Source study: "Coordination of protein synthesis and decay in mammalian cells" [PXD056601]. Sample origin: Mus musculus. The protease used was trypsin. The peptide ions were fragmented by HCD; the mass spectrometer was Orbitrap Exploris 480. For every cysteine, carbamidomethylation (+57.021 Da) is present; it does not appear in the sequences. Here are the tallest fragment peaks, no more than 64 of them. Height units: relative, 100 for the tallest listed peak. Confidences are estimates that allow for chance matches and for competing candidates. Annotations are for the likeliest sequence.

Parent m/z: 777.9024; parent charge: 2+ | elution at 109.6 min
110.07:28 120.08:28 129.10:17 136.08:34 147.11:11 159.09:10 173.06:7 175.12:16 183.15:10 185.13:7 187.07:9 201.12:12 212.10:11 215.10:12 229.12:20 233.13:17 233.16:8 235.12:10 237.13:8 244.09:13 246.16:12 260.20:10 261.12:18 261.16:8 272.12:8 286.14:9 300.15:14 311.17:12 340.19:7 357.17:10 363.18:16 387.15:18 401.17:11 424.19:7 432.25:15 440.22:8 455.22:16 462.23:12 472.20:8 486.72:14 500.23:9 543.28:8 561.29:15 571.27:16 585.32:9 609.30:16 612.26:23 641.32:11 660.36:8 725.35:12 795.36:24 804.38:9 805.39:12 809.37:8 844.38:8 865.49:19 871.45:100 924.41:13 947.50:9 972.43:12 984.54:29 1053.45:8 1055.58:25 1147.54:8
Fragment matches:
129.10 y1-H2O
147.11 y1
173.06 b2
260.20 y2
272.12 b3
286.14 internal-VEG
300.15 internal-DLA
311.17 internal-PNV
387.15 b4
401.17 internal-VEGD
432.25 y4
500.23 b5
543.28 y5-H2O
561.29 y5
571.27 b6
612.26 internal-PNVEGD
660.36 y6
871.45 y8
984.54 y9
1055.58 y10
Best match: GDVDLALPNVEGDLK (99%)
Chemical formula: C67H111N17O25
Calculated mass: 1553.7937 Da
Mass error: -2.2 ppm
Intensity explained: 39%
Bonds covered: 11 of 14
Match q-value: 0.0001
Protein: AHNAK nucleoprotein (Ahnak, E9Q616)
Residues: 4253-4267
Neutral mass: 1553.790 Da
Likely co-fragmented peptide: AFVHWYVGEGMEEGEFSEAR, charge 3, m/z 777.34; its peaks: y1 175.12, y2 246.16, y4 462.23, y5 609.30, b5 641.32, y7 795.36, b6 804.38, y8 924.41, y9 1053.45